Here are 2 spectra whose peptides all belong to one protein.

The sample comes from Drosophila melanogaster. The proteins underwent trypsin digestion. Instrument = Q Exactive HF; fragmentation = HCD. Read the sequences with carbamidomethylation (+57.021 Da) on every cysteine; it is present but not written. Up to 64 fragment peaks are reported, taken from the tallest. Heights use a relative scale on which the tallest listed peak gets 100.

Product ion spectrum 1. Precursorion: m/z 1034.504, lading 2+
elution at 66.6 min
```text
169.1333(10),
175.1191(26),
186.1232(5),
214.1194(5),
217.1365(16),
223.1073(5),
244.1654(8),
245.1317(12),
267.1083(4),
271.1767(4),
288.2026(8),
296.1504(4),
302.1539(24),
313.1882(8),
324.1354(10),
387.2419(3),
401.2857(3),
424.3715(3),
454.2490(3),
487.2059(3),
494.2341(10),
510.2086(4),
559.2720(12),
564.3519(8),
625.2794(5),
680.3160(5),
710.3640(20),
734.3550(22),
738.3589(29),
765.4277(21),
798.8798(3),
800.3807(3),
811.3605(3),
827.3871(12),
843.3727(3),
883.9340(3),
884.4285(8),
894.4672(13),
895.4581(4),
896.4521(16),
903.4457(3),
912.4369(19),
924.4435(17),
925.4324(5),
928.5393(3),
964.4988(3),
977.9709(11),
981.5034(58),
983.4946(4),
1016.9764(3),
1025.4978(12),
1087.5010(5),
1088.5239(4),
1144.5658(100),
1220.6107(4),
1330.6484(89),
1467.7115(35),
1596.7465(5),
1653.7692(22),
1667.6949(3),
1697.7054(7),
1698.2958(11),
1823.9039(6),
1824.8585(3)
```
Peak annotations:
175.1191: y1 +R
288.2026: y2 +L
401.2857: y3 +I
564.3519: y4 +Y
765.4277: y6 +SN
894.4672: y7 +E
981.5034: y8 +S
1144.5658: y9 +Y
1330.6484: y10 +W
1467.7115: y11 +H
734.3550: y11^2
1596.7465: y12 +E
798.8798: y12^2
1653.7692: y13 +G
827.3871: y13^2
883.9340: y14^2 +L
912.4369: y15^2 +G
977.9709: y16^2 +M
245.1317: b2 +LM
302.1539: b3 +G
738.3589: b7
924.4435: b8 +W
1087.5010: b9 +Y
1667.6949: b14
271.1767: y2-NH3
903.4457: y15-H2O^2
454.2490: b5-H2O
217.1365: a2
710.3640: a7
896.4521: a8
1025.4978: precursor-H2O^2
267.1083: int EH
487.2059: int HWY
510.2086: int GEHW
Ranking: {"LMGLGEHWYSESNYILR": 0.99}

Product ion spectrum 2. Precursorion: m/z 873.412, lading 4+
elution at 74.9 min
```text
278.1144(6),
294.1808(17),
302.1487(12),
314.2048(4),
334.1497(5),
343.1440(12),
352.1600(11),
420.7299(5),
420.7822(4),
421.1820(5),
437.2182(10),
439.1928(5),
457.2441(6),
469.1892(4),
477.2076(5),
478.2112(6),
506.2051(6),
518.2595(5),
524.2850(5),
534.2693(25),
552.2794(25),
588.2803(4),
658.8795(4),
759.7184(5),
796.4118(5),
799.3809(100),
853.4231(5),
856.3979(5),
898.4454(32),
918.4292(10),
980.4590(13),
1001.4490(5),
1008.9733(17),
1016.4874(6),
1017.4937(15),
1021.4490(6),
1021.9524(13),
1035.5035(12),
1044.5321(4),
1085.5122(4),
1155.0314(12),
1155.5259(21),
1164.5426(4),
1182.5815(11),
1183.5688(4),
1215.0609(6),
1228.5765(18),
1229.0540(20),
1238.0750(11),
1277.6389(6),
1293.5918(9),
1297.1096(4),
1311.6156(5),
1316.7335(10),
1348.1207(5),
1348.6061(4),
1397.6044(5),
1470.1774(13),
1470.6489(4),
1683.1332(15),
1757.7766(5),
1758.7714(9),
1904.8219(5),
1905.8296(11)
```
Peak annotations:
294.1808: y2 +FK
457.2441: y3 +Y
588.2803: y4 +M
799.3809: y6 +PN
898.4454: y7 +V
1035.5035: y8 +H
518.2595: y8^2
1182.5815: y9 +F
1311.6156: y10 +E
980.4590: y15^2
1238.0750: y19^2
1348.1207: y21^2 +GY
1470.1774: y23^2 +PF
1085.5122: y26^3 +DSL
352.1600: b3 +HVD
439.1928: b4 +S
552.2794: b5 +L
796.4118: b7 +PF
853.4231: b8 +G
1016.4874: b9 +Y
1008.9733: b17^2
1155.0314: b19^2 +YE
1228.5765: b20^2 +F
1297.1096: b21^2 +H
1293.5918: y10-H2O
1229.0540: y19-H2O^2
334.1497: b3-H2O
421.1820: b4-H2O
534.2693: b5-H2O
524.2850: a5
302.1487: int PFG
343.1440: int PNM
506.2051: int PNMY
1155.5259: b19^2 M+1
Ranking: {"HVDSLPFGYPFDREINEYEFHVPNMYFK": 0.99}

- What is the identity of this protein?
  Larval serum protein 1 alpha chain (Lsp1alpha, P11995).

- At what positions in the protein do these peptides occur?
  LMGLGEHWYSESNYILR (257-273), HVDSLPFGYPFDREINEYEFHVPNMYFK (749-776).

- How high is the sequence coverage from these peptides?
  In residues: 45 of 816, or 6%.